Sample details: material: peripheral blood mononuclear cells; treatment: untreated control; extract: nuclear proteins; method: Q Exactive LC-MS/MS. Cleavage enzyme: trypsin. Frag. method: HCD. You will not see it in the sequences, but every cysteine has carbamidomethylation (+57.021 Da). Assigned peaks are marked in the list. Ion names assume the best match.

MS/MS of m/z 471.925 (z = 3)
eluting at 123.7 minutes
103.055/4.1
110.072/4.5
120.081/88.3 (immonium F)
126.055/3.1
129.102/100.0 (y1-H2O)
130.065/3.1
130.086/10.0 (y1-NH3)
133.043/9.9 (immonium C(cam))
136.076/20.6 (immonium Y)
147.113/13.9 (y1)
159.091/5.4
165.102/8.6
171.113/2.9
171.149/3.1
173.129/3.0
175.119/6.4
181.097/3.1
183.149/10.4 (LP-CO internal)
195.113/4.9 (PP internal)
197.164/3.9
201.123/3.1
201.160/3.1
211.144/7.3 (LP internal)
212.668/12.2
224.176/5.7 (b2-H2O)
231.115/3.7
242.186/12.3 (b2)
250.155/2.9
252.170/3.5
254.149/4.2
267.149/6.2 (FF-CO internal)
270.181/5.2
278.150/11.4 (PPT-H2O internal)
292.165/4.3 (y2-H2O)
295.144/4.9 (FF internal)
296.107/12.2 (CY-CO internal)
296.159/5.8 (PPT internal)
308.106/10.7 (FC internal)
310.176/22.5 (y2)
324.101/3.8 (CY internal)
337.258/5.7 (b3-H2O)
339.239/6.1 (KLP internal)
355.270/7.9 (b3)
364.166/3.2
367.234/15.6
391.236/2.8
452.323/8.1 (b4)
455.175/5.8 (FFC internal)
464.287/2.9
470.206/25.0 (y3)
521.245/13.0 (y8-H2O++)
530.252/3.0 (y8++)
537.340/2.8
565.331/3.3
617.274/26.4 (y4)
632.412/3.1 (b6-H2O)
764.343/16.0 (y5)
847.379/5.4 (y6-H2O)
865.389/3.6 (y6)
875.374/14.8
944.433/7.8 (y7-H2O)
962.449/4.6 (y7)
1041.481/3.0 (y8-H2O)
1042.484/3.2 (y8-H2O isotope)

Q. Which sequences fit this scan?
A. LKLPPTFFCYK (very high)

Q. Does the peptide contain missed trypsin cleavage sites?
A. No cut occurred after K2, so the count is 1.

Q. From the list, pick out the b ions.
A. b2, b3 and b4.